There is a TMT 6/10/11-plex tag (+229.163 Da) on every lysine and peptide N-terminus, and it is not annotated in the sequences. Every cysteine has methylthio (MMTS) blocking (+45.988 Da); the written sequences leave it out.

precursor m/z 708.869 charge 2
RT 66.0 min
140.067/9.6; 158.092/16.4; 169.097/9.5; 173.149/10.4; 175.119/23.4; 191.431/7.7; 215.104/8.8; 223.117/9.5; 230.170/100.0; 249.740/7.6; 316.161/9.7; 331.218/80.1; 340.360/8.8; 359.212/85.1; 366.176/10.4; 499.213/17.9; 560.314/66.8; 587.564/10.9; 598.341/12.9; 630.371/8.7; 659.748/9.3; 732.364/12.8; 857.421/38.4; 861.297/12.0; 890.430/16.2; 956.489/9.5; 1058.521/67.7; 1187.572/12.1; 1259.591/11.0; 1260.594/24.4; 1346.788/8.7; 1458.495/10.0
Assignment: EPAASGDVQGTR
Certainty: 99%
PTMs: only the fixed ones | Molecular formula: C55[13C]4H98N17[15N]O22 | Calculated mass: 1415.7208 Da | Protein match: Xin actin binding repeat containing 1 (XIRP1, G1U037) | Measured neutral mass: 1415.723 Da
What each peak is:
158.092  y1-17
169.097  int(PA)
175.119  y1
215.104  int(DV)
230.170  whole tag
316.161  y3-17
331.218  a1
359.212  b1
499.213  int(PAASGD)
560.314  y5
598.341  b4
732.364  y7
857.421  b7
890.430  y9
956.489  b8
1058.521  y11

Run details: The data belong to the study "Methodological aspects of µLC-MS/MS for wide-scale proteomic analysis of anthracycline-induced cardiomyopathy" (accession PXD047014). The sample under study is from Oryctolagus cuniculus. The study tests whether microflow LC-MS/MS can replace nanoflow LC-MS/MS for deep TMT-based proteomics, applied to rabbit left ventricular myocardium from severe daunorubicin-induced cardiomyopathy. Three daunorubicin-treated and three saline control rabbits were TMT-labelled, pooled, and analysed after 1D or 2D (high-pH fractionation) separation. Sample conditions: strain: New Zealand White; material: left ventricular myocardium; tmt channels: daunorubicin-treated and saline control, 3 animals each. Proteins were subjected to digestion with trypsin. For these measurements the instrument was Q Exactive and fragmentation was done by HCD.